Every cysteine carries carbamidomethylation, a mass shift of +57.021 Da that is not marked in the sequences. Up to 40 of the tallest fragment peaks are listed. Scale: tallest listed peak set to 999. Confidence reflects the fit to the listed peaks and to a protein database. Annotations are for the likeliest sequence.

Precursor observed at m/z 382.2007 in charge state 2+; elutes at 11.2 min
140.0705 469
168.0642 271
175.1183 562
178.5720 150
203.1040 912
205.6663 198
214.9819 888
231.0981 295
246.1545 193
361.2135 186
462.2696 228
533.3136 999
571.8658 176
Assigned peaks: 175.1183 -> y1; 203.1040 -> a2; 231.0981 -> b2; 361.2135 -> y3; 462.2696 -> y4; 533.3136 -> y5
Top hit: TEATSVR
How sure: very high, 98%
Modified residues: none; Elemental formula: C30H54N10O13; Monoisotopic mass: 762.3872 Da; Mass error: -0.4 ppm; Matched intensity: 58%; Cleavages seen: 4 of 6; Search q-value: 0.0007; Precursor neutral mass: 762.387 Da

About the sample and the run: In terms of species, the sample is from Mycobacterium tuberculosis. The sample: material: cells; medium: Middlebrook 7H9 with OADC; extract: whole-cell lysate, in-gel trypsin digest. Digestion: trypsin. Acquisition was done on Q Exactive.